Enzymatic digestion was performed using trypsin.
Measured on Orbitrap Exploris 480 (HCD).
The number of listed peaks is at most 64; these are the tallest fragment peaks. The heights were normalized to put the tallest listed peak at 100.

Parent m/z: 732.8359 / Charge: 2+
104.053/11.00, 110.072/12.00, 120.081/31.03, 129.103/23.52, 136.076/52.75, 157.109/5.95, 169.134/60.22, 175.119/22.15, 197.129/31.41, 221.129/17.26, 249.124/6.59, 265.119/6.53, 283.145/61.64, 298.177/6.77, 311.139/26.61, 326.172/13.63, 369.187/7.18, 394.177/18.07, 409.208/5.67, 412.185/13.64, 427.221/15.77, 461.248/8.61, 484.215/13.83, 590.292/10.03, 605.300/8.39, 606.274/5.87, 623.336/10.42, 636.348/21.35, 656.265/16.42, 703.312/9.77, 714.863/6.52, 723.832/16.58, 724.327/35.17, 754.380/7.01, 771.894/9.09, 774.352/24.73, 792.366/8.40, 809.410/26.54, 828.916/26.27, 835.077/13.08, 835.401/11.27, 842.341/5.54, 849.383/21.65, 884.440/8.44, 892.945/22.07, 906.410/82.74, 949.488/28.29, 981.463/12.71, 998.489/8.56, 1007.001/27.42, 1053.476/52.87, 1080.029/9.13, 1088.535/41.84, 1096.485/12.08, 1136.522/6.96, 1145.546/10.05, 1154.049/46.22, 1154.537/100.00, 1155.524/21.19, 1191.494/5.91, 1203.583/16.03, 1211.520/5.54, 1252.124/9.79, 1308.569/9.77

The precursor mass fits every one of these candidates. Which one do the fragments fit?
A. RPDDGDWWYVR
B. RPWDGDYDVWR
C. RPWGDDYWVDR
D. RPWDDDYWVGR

Best fit: A
The number of matched b and y ions is 12 for A, 3 for B, 3 for C and 3 for D.

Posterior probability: 0.99
Fragment matches: 136.076 [imm(Y)], 157.109 [y1-H2O], 175.119 [y1], 369.187 [b3], 484.215 [b4], 623.336 [y4], 656.265 [b6], 723.832 [p-H2O++], 724.327 [p-NH3++], 809.410 [y5], 842.341 [b7], 981.463 [y7], 1096.485 [y8], 1191.494 [b9], 1211.520 [y9], 1308.569 [y10]